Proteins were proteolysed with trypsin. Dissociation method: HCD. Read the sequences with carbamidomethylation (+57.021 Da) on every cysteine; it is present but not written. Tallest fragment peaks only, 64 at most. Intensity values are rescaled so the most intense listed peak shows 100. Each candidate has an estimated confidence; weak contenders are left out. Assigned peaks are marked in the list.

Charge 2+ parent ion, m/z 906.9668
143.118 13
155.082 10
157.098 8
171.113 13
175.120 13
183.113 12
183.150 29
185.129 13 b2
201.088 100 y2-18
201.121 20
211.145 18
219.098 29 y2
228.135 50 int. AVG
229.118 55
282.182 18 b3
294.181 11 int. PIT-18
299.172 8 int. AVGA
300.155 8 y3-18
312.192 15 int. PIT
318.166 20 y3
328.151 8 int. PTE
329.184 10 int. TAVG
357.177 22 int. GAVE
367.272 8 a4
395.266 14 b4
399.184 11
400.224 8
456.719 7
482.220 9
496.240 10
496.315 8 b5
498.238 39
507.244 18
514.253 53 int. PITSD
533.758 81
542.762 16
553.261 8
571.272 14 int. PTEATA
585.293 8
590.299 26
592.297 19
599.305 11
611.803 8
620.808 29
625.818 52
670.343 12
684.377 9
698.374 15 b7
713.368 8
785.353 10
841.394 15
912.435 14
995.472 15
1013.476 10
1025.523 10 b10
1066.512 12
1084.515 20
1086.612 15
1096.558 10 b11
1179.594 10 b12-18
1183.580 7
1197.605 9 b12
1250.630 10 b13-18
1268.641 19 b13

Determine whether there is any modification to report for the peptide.
No, there is none to report.

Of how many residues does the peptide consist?
A total of 19 residues.

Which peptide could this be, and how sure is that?
LAPITSDPTEATAVGAVEA
Confidence in the match: confident

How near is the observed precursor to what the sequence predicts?
Theory gives m/z 906.9649; the error is then +2.1 ppm.

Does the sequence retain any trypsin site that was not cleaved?
Zero.